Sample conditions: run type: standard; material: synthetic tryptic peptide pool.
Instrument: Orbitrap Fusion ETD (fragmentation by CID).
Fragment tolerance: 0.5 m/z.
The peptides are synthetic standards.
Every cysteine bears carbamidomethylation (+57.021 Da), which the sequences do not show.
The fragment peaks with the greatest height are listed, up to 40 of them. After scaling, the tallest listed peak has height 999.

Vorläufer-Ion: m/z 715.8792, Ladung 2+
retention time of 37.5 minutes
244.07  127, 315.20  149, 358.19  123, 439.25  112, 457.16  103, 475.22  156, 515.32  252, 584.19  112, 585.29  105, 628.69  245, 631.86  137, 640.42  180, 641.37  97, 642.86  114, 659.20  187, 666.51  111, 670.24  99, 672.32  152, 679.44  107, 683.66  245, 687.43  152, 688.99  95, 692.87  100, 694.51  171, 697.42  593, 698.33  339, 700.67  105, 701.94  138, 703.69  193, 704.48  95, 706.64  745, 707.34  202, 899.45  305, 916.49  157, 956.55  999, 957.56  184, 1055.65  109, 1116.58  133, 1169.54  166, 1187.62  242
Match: SSSGGVGGDVLSLAPK (high)
Chemical formula: C60H103N17O23; Mass error: +1.8 ppm; Intensity explained: 50%; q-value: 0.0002; Precursor neutral mass: 1429.744 Da; Specificity: one end was not made by the enzyme
What each peak is: [(244.07, "b3-H2O or y2"), (315.20, "y3"), (358.19, "b5-H2O"), (457.16, "b6-H2O"), (475.22, "b6"), (515.32, "y5"), (672.32, "y15²⁺"), (706.64, "parent-H2O²⁺"), (899.45, "y9"), (916.49, "b11"), (956.55, "y10"), (957.56, "y10 iso1"), (1055.65, "y11"), (1116.58, "b13"), (1169.54, "b14-H2O or y13"), (1187.62, "b14")]